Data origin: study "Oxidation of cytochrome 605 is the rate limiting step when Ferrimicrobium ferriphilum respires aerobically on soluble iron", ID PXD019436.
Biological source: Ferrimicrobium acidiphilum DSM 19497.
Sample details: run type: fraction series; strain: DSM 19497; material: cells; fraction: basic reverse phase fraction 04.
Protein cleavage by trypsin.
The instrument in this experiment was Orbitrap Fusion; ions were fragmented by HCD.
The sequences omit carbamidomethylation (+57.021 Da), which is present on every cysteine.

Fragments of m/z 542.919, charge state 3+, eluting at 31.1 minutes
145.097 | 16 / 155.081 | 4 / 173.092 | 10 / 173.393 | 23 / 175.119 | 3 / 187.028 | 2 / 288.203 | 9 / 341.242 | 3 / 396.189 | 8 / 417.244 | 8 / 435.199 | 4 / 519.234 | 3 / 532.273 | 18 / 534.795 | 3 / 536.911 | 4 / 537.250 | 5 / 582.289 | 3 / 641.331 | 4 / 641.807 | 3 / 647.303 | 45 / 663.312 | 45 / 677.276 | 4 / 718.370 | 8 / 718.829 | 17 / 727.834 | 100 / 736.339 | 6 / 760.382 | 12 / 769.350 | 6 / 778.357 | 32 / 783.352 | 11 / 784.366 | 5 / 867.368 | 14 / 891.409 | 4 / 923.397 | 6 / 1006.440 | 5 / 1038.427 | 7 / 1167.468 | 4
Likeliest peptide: ATEYRDMLDDELR - 99%
PTMs: none
Chemical formula: C67H107N19O26S
Calculated mass: 1625.7355 Da
Cleavages seen: 10 of 12
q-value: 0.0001
Protein match: Large ribosomal subunit protein uL29 (rpmC, A0A0D8FWY2)
Position in protein: 4-16
Measured neutral mass: 1625.735 Da
Annotation: a2 (145.097), b2-H2O (155.081), b2 (173.092), y1 (175.119), y2 (288.203), y3 (417.244), internal YRD (435.199), y4 (532.273), precursor-H2O 3+ (536.911), precursor-NH3 3+ (537.250), y5 (647.303), y10 2+ (663.312), y11-H2O 2+ (718.829), y11 2+ (727.834), y6 (760.382), y12-H2O 2+ (769.350), y12 2+ (778.357), b7 (867.368), y8 (1006.440)